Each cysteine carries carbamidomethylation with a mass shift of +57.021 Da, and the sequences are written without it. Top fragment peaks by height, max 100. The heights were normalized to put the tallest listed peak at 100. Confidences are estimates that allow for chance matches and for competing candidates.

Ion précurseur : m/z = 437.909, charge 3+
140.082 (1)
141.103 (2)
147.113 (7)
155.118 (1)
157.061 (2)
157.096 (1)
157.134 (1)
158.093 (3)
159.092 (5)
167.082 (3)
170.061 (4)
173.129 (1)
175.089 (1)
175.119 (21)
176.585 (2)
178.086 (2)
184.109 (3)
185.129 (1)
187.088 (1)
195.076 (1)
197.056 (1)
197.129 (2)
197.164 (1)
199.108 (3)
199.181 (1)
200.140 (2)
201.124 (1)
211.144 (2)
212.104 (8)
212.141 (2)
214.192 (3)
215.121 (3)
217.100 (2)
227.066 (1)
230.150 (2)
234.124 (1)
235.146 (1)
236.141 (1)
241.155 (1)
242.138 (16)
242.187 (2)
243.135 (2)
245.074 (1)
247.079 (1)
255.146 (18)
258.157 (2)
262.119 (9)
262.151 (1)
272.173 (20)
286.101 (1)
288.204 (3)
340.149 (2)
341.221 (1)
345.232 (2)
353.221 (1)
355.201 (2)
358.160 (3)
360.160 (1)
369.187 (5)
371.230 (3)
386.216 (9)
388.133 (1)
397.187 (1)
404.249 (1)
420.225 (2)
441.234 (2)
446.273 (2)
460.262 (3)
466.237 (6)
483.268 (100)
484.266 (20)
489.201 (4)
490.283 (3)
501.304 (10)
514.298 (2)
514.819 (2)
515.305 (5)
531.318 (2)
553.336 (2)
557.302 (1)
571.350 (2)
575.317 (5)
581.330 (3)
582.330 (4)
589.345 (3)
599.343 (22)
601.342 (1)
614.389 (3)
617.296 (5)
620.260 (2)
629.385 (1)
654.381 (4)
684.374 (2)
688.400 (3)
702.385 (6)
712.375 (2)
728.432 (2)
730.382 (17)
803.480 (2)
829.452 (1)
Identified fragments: 175.119 y(1); 272.173 y(2); 386.216 y(3); 483.268 y(4); 242.138 y(4)++; 242.187 b(2); 371.230 b(3); 599.343 b(5); 730.382 b(6); 829.452 b(7); 158.093 y(1)-NH3; 255.146 y(2)-NH3; 369.187 y(3)-NH3; 353.221 b(3)-H2O; 581.330 b(5)-H2O; 712.375 b(6)-H2O; 214.192 a(2); 571.350 a(5); 702.385 a(6); 184.109 internal-PN-CO; 197.129 internal-VP; 212.104 internal-PN; 243.135 internal-IE; 340.149 internal-EID-H2O; 358.160 internal-EID; 360.160 internal-IDM; 489.201 internal-EIDM
Match: KIEIDMVPNPR
Estimated probability: 0.99
PTMs: none | Theoretical neutral mass: 1310.7017 Da | Observed mass: 1310.705 Da | Order not shown by the fragments: K1-I2, I4-D5
Another precursor seems to contribute: FNIPSAVK [z=2] - 147.113 y(1); 262.119 b(2); 404.249 y(4); 501.304 y(5); 614.389 y(6); 728.432 y(7)

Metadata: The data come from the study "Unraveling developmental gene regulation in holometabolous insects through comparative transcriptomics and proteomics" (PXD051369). In terms of species, the sample is from Bombyx mori. The sample: material: whole animal; time: pupa, day 3 post-pupation; stage: pupa. Enzymatic digestion was performed using trypsin. Tandem mass spectra were obtained on Orbitrap Exploris 480 by means of HCD fragmentation.